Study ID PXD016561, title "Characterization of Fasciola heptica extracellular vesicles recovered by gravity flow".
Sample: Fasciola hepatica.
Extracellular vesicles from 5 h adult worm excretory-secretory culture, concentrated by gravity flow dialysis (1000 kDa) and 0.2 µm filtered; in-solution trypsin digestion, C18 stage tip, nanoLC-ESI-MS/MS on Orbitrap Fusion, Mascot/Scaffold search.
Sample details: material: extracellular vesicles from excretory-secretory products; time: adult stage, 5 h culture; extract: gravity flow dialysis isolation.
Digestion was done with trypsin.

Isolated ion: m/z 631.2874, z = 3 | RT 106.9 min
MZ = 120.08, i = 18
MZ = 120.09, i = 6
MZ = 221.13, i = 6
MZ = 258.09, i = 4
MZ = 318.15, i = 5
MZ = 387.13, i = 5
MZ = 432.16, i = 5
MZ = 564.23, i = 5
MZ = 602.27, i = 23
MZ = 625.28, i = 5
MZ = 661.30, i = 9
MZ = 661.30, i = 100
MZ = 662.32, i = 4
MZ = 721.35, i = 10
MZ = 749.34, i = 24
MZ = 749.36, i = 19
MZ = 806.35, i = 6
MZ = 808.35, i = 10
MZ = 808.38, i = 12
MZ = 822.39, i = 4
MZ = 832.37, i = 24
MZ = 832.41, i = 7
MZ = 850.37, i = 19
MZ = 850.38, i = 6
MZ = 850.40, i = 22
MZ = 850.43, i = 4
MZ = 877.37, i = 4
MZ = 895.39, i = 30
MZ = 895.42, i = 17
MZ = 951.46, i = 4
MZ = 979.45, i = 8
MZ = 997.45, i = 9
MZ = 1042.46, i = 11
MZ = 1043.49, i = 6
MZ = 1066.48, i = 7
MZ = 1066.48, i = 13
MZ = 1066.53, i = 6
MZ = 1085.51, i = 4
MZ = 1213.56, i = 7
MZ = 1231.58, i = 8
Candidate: RC[Carbamidomethyl]DLGFTFSFPC[Carbamidomethyl]EQK
Confidence: 0.99
Mods: carbamidomethylation on C2 and carbamidomethylation on C12; Calculated monoisotopic mass: 1890.8393 Da; Error: +0.6 ppm; Explained intensity: 39%; Backbone bonds with an ion: 7 of 14; Neutral mass: 1890.840 Da; Order not shown by the fragments: R1-D3, L4-G5, S9-F10, C12-K15
Ion assignments:
564.23 y4
661.30 y5
895.39 y7
1042.46 y8
432.16 b3
602.27 b5
749.34 b6
850.38 b7
997.45 b8
832.37 b7-H2O
979.45 b8-H2O
1066.48 b9-H2O
822.39 a7
625.28 prec-H2O 3+
387.13 int. PC[Carbamidomethyl]E
120.08 imm. F